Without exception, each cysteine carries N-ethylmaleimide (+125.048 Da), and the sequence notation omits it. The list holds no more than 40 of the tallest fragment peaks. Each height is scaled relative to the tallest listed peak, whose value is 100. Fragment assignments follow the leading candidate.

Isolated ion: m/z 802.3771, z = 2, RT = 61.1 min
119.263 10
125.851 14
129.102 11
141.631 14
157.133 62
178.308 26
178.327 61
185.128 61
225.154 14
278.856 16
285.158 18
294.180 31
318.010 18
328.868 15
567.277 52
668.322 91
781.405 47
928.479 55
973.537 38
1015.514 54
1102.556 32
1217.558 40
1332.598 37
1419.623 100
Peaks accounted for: 294.180: y(2) +FK, 567.277: y(5) +GTD, 668.322: y(6) +T, 781.405: y(7) +I, 928.479: y(8) +F, 1015.514: y(9) +S, 1102.556: y(10) +S, 1217.558: y(11) +D, 1332.598: y(12) +D, 1419.623: y(13) +S, 185.128: b(2) +LA, 129.102: y(1)-H2O, 157.133: a(2)
Rank 1: LASDDSSFITGTDFK
Certainty: 99%
Chemical formula: C70H106N16O27
Monoisotopic mass: 1602.7413 Da
Mass error: -1.1 ppm
Explained intensity: 73%
Neutral mass: 1602.740 Da
Cleavage: one end was not made by the enzyme

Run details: The study's record names Yarrowia lipolytica and Rhodotorula toruloides. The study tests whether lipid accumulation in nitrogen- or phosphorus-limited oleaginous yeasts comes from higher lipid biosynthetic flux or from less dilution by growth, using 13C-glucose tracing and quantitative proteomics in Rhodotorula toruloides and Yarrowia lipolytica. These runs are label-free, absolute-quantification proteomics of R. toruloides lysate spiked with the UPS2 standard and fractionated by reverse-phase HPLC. Sample details: strain: IFO0880; material: cells; method: label-free data-dependent acquisition, Orbitrap Fusion Lumos. Digestion of the proteins employed trypsin. Ion dissociation was performed by HCD.